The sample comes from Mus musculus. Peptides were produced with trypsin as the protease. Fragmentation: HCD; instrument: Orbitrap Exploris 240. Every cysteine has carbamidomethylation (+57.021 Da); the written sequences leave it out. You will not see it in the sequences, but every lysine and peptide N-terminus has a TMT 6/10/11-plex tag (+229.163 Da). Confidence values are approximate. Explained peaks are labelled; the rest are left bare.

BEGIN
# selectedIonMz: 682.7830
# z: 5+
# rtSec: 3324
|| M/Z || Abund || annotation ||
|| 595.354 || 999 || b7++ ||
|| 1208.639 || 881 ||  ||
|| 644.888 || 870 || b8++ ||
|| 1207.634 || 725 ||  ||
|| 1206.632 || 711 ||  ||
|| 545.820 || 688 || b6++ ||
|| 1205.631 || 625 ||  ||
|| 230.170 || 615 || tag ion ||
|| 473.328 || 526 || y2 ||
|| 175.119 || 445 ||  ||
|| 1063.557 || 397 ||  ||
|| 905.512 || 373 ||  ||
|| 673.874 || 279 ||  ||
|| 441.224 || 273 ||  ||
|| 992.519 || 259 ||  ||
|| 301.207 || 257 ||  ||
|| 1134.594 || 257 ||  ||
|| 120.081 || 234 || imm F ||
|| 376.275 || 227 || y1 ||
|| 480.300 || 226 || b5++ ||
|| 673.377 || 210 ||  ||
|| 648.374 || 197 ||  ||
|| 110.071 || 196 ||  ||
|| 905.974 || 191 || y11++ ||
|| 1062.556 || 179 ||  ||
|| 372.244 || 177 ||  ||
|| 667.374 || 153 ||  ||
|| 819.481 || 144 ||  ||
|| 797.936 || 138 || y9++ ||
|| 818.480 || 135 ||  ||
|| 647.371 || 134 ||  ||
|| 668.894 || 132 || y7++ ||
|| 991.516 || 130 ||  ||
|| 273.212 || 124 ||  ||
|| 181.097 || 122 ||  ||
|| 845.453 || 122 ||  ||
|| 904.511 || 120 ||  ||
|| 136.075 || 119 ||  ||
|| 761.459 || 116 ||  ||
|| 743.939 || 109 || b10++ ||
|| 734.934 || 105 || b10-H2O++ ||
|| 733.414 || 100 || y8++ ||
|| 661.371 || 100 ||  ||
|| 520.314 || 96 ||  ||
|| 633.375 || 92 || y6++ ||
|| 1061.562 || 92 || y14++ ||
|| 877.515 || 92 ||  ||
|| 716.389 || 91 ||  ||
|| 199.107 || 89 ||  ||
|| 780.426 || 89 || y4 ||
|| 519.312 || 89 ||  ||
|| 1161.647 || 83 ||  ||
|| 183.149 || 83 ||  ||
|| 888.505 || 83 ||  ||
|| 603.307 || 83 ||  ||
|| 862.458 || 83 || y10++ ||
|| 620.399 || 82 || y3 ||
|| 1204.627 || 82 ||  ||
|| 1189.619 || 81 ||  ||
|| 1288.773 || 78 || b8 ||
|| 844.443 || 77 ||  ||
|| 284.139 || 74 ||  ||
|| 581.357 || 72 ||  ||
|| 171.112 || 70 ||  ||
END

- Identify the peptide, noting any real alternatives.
  KGESVMVVPTLSEEEAKQCFPK
Reliability: 0.99

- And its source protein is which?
  Peroxiredoxin-6 (Prdx6, O08709), residues 183 to 204.